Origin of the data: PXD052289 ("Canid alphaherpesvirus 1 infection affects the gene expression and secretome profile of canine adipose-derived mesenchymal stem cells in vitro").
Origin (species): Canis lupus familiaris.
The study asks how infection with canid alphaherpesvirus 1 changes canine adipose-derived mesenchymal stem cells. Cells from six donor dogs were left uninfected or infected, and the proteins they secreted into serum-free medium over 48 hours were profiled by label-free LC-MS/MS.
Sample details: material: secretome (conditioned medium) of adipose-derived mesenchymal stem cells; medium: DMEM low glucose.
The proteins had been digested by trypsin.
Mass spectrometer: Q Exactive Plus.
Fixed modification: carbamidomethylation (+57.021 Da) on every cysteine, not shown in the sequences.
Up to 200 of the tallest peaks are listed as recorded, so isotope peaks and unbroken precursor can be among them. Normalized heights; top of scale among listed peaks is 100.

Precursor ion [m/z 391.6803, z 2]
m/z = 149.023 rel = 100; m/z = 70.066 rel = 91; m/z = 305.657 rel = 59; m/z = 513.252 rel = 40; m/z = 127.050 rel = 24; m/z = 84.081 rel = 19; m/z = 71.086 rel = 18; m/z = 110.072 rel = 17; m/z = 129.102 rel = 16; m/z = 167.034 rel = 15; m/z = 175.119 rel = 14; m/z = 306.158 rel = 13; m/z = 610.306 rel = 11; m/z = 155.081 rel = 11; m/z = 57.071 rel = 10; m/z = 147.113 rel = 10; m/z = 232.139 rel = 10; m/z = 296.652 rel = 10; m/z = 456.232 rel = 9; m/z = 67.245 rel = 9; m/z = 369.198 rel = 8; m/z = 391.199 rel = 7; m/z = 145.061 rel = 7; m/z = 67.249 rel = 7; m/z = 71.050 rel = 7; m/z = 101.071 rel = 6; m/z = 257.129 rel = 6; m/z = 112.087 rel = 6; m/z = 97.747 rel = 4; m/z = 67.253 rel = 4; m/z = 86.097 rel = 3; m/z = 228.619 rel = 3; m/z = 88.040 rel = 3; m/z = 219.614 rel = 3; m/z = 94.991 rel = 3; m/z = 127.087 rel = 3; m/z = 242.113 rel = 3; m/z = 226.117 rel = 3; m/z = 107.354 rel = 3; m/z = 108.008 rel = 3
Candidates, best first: {"GDPGSHGR": "almost certain"}
PTMs: none; Formula: C30H47N13O12; Calculated mass: 781.3467 Da; Precursor mass error: -0.9 ppm; Matched intensity: 55%; Backbone bonds with an ion: 6 of 7; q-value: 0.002; Measured neutral mass: 781.346 Da; Stretches of unproven order: G1-D2
Fragment matches:
ion	m/z
imm. P	70.066
imm. D	88.040
imm. H	110.072
imm. R-NH3	112.087
int. PG-CO	127.087
a(2)	145.061
int. PG	155.081
y(1)	175.119
y(4)-H2O 2+	219.614
y(4) 2+	228.619
y(2)	232.139
a(3)	242.113
y(5) 2+	257.129
y(6)-H2O 2+	296.652
y(6) 2+	305.657
y(6) 2+ M+1	306.158
y(3)	369.198
y(4)	456.232
y(5)	513.252
y(6)	610.306